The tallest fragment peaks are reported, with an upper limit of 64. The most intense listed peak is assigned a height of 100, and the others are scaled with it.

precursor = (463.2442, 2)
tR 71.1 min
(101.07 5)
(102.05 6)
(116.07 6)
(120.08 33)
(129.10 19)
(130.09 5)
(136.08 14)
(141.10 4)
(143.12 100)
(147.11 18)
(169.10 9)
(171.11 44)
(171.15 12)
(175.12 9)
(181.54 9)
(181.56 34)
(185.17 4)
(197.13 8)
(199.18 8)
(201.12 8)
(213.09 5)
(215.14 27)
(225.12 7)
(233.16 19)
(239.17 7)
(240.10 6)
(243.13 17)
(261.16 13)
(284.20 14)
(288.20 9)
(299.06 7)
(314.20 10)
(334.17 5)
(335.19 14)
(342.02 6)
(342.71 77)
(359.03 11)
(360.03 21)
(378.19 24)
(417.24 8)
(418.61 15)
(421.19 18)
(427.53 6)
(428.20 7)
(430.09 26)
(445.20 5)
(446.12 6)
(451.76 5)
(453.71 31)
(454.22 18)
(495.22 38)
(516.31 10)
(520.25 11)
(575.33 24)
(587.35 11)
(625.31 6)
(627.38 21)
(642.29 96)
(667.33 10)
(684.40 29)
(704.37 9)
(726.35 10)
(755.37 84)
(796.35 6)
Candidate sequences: {"GLLFC(cam)TSK": 0.95}
Mods: carbamidomethylation on C5; Molecular formula: C41H68N10O12S; Precursor error: -0.0 ppm; Cleavages seen: 5 of 7; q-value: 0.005; Order taken from the database: G1-L2, T6-S7
Explained peaks:
- immonium F, 120.08
- y1-18, 129.10
- y1-17, 130.09
- a2, 143.12
- y1, 147.11
- b2, 171.11
- int. LF-28, 233.16
- int. LF, 261.16
- b3, 284.20
- y3, 335.19
- y6^2+, 378.19
- y4, 495.22
- y5, 642.29
- y6, 755.37

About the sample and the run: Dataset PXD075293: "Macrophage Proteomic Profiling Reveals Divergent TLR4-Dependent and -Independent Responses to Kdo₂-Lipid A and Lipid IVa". organism=Mus musculus. Sample conditions: strain: immortalized bone-marrow-derived macrophages (iBMDM); material: cells; genotype: wild type; treatment: Pam3CSK4 priming then transfected Kdo2-lipid A (double stimulation); time: 6 h priming then 24 h transfection. Digestion protease: trypsin. Spectra from LTQ Orbitrap Elite, fragmentation method HCD.